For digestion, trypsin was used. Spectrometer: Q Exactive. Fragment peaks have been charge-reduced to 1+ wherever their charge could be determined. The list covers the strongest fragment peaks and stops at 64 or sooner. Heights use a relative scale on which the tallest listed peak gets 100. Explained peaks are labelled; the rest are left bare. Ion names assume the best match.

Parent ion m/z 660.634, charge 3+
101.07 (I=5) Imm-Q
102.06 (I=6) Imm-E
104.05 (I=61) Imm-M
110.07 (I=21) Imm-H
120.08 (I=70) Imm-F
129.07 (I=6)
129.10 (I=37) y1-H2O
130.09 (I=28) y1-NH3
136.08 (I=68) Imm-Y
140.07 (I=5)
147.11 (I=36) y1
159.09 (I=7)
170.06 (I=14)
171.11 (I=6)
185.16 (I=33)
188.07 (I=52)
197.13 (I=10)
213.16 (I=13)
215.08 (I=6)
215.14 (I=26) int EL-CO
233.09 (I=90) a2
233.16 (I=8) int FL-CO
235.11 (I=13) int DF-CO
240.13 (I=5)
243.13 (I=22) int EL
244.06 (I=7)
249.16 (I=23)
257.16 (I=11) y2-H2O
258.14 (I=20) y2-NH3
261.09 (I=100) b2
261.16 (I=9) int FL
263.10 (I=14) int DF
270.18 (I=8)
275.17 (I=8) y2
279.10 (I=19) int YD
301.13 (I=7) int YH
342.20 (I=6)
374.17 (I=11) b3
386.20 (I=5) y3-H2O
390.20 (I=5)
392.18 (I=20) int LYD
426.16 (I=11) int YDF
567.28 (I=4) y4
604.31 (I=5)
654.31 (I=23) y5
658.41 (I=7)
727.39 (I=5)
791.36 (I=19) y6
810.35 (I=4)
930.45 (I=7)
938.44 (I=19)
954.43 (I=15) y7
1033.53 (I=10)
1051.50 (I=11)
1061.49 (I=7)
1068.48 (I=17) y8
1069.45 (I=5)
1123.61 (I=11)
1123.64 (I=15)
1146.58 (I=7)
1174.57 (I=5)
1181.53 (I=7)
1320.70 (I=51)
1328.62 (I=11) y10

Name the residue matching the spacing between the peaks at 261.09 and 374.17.
With a residue mass of 113.08, leucine or isoleucine (L/I) matches the gap of 113.08.

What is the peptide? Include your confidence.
{"MELYDFLNYHSYEQK": "99%"}

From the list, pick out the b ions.
b2 and b3.